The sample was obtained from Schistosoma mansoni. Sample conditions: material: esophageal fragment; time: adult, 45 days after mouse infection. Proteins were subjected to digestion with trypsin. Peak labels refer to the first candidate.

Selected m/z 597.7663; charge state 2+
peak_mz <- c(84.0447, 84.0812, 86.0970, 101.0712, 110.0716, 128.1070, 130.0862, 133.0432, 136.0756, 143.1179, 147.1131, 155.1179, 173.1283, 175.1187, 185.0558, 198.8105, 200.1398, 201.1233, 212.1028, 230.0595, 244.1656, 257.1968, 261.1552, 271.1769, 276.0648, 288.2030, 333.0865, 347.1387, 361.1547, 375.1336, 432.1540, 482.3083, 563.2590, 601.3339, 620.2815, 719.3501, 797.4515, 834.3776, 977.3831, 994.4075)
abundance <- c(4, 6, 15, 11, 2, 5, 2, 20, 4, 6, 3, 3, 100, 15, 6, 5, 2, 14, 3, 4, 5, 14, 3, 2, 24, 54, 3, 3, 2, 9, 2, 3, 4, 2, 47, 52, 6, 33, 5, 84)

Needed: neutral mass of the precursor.
It is 1193.518 Da, since (m/z − 1.00728) × 2 gives that value.

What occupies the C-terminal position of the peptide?
R, arginine.

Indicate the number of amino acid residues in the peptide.
It contains 10 residues.

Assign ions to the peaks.
86.0970 (imm L/I) | 133.0432 (imm C(cam)) | 173.1283 (a2+) | 175.1187 (y1+) | 201.1233 (b2+) | 271.1769 (y2-NH3+) | 276.0648 (internal C[+57.0215]D) | 288.2030 (y2+) | 333.0865 (internal GC[+57.0215]D) | 361.1547 (b3+) | 375.1336 (internal VC[+57.0215]D) | 432.1540 (internal C[+57.0215]DVG) | 563.2590 (y4+) | 620.2815 (y5+) | 719.3501 (y6+) | 834.3776 (y7+) | 977.3831 (y8-NH3+) | 994.4075 (y8+)

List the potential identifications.
* TVC[+57.0215]DVGC[+57.0215]DIR (confident, 99%)

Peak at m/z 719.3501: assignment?
m/z 719.3501: y6+, the last 6 residues (VGCDIR), charge 1+.